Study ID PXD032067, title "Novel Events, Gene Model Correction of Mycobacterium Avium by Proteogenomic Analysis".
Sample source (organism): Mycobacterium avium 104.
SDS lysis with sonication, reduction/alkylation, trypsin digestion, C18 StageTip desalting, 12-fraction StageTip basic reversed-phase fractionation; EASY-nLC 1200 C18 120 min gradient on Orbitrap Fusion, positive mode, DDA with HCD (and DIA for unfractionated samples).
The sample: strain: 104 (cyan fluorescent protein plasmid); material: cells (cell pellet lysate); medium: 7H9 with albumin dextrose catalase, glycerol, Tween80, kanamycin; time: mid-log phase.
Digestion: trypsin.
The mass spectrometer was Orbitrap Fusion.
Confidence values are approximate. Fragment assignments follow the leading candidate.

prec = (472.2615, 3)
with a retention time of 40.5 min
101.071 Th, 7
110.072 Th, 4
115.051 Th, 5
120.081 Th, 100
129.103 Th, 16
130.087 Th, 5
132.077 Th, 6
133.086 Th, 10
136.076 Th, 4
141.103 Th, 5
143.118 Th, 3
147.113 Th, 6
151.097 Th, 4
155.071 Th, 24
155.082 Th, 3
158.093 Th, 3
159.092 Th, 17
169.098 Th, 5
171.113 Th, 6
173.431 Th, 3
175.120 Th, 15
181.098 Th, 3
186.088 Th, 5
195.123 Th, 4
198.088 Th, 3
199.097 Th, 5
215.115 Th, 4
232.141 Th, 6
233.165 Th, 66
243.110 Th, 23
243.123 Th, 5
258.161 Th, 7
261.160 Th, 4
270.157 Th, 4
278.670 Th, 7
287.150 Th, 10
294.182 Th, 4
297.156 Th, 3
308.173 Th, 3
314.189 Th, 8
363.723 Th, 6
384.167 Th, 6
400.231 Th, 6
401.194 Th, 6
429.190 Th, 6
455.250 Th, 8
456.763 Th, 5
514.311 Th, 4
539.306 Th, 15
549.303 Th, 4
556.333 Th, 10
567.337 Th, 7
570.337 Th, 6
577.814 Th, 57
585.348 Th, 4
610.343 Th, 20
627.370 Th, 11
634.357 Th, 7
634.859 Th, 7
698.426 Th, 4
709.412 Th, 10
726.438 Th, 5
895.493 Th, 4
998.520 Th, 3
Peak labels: 101.071 [imm(Q)]; 115.051 [int. GG]; 120.081 [imm(F)]; 141.103 [int. AP-CO]; 143.118 [int. IG-CO]; 158.093 [y1-NH3]; 159.092 [imm(W)]; 169.098 [int. AP]; 171.113 [int. IG]; 175.120 [y1]; 186.088 [int. GQ]; 215.115 [y2-NH3]; 232.141 [y2]; 233.165 [a2]; 243.110 [int. GGQ]; 261.160 [b2]; 270.157 [y5-NH3++]; 278.670 [y5++]; 314.189 [y6++]; 363.723 [y7++]; 429.190 [int. GGQW]; 456.763 [y8++]; 539.306 [y5-NH3]; 549.303 [y10++]; 556.333 [y5]; 577.814 [y11++]; 610.343 [y6-NH3]; 627.370 [y6]; 634.357 [y12++]; 634.859 [y12++ 13C]; 709.412 [y7-NH3]; 726.438 [y7]; 895.493 [y8-NH3]
Candidate: FIGGQWVAPARGR [99%]
Bonds covered: 9 of 12 | Residues the ladder does not order: G4-Q5, P9-R11